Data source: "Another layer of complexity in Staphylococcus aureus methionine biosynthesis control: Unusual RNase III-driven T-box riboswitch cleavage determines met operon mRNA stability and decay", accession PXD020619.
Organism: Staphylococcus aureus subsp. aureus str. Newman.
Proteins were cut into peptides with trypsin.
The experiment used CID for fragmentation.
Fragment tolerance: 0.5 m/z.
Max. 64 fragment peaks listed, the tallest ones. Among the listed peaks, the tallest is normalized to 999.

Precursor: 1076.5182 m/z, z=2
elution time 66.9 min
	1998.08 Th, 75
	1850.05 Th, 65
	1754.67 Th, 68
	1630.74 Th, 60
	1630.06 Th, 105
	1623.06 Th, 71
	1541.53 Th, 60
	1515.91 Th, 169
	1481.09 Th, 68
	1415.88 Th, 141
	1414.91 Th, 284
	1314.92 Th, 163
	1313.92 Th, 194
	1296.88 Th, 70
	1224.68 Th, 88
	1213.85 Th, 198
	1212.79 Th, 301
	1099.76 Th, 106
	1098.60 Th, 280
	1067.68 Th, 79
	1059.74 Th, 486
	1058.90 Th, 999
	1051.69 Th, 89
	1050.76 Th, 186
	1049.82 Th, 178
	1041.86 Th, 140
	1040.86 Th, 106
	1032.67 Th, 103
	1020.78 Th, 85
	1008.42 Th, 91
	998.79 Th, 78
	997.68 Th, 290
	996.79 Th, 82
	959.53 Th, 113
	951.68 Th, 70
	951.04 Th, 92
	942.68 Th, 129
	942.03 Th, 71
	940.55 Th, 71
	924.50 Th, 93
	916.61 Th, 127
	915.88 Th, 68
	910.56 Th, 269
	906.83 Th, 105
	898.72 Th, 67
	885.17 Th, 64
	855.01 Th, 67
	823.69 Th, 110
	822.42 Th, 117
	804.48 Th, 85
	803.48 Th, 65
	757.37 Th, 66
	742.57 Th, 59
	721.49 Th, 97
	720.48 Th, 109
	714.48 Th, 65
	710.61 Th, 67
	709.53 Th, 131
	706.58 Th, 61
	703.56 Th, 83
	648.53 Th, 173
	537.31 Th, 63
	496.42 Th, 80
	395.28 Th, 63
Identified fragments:
496.42,y(4)
709.53,y(6) +NV
823.69,y(7) +N
910.56,y(8) +S
997.68,y(9) +S
1098.60,y(10) +T
1212.79,y(11) +N
1313.92,y(12) +T
1414.91,y(13) +T
1515.91,y(14) +T
1630.06,y(15) +N
959.53,y(18)^2 +SSN
940.55,b(9)
1998.08,b(19)
1296.88,y(12)-NH3
648.53,y(12)-H2O^2
720.48,b(7)-H2O
822.42,b(8)-NH3
1224.68,b(12)-H2O
1754.67,b(17)-NH3
1067.68,precursor-H2O^2
710.61,y(6)+i
998.79,y(9)+i
1099.76,y(10)+i
1213.85,y(11)+i
1314.92,y(12)+i
1415.88,y(13)+i
Matches:
#1 SFSSNNTTTNTSSNNVDILK(+8.01) (0.99)
Mods: a heavy SILAC label on K20; Chemical formula: C81[13C]6H142N24[15N]2O37; Calculated mass: 2151.0171 Da; Intensity explained: 46%; Measured neutral mass: 2151.022 Da; Order taken from the database: S1-F2, S3-N5, N15-V16, D17-L19